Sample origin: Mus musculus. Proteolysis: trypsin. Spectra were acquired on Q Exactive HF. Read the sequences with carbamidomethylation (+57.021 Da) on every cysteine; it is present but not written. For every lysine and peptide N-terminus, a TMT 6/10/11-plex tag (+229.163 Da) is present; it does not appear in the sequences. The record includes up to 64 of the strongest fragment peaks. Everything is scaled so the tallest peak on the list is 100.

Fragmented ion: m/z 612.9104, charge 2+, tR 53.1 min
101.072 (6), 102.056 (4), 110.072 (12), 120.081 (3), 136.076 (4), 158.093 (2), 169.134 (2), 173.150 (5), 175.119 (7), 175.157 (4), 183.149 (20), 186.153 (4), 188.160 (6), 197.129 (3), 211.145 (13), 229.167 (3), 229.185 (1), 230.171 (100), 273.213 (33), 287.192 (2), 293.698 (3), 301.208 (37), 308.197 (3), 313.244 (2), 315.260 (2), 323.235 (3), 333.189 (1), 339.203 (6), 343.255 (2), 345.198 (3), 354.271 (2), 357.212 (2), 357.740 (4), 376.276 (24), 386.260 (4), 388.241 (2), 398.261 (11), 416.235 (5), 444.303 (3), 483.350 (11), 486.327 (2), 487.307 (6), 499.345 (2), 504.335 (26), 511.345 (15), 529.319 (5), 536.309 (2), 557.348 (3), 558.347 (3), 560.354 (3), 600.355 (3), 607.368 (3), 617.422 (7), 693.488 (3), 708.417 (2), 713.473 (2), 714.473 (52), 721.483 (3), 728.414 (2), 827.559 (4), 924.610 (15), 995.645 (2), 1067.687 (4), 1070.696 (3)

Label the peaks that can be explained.
intact tag 230.171; y4 714.473; b1 301.208; a1 273.213; y2 504.335; y1 376.276; int(PL-CO) 183.149; b3 511.345; y6 924.610; int(PL) 211.145; a3 483.350; b2 398.261; y3 617.422; int(PIQ) 339.203; y2-NH3 487.307; Q immonium 101.072; y4++ 357.740; y5 827.559; a5 693.488; int(PLP) 308.197; b5 721.483; y2-H2O 486.327

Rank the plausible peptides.
1. APLPIQK (99%)